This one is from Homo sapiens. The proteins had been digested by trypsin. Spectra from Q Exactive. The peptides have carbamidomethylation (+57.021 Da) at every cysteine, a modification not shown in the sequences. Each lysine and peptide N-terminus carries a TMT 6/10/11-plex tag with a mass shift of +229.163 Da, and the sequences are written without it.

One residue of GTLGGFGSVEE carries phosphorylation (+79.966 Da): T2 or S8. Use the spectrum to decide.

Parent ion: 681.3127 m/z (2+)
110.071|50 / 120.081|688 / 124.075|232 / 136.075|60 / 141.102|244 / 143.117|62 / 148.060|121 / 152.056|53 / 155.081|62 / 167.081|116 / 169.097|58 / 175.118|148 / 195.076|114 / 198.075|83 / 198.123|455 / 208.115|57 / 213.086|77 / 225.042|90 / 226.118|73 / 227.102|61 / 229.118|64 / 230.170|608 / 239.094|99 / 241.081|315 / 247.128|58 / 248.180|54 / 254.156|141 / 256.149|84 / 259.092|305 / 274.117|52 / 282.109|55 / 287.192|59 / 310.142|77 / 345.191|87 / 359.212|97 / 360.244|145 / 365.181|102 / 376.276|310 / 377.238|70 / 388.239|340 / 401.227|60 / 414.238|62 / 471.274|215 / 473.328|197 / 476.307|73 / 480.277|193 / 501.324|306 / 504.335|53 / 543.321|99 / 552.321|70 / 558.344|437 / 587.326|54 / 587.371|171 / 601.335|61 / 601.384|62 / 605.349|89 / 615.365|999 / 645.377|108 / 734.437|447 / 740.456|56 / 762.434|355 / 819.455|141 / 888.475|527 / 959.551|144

S8 is the site: GTLGGFGS(ph)VEE. The fragment evidence, b4 at 558.344, b5 at 615.365 and b6 at 762.434, agrees with S8 but not with T2.

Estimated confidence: firm
Fragment ions: 120.081 Imm-F; 148.060 y1; 229.118 internal VE; 230.170 intact tag; 259.092 y2-H2O; 287.192 b1; 360.244 a2; 388.239 b2; 473.328 a3; 501.324 b3; 558.344 b4; 587.371 a5; 615.365 b5; 734.437 a6; 762.434 b6; 819.455 b7; 888.475 b8-H3PO4